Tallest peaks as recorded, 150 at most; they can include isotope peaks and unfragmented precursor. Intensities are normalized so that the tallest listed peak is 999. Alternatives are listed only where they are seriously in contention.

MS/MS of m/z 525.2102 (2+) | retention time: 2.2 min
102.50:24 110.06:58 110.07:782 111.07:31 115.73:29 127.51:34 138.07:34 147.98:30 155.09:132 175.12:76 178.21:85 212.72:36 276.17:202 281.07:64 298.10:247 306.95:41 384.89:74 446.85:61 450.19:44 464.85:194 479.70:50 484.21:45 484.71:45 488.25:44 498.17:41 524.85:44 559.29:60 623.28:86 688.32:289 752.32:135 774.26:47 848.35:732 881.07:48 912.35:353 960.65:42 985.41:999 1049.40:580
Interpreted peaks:
- y1, 175.12
- y2, 276.17
- y5, 623.28
- y6, 752.32
- y7, 912.35
- b2, 298.10
- b4, 498.17
- b6, 774.26
- y4-CH4SO, 488.25
- y6-CH4SO, 688.32
- y7-CH4SO, 848.35
- parent, 1049.40
- imm. H, 110.07
- imm. H isotope, 111.07
Call: HC[+57.0215]EAM[+15.9949]ETR (prob. 99%)
Elemental formula: C39H64N14O16S2 | Monoisotopic mass: 1048.4066 Da | Precursor error: -0.7 ppm | Explained intensity: 62% | Bond coverage: 6 of 7 | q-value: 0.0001 | Residues the ladder does not order: M5-E6

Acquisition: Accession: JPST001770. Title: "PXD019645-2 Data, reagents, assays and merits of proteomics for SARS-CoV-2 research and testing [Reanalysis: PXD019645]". Protein digestion was performed with trypsin. Instrument | Orbitrap Fusion Lumos.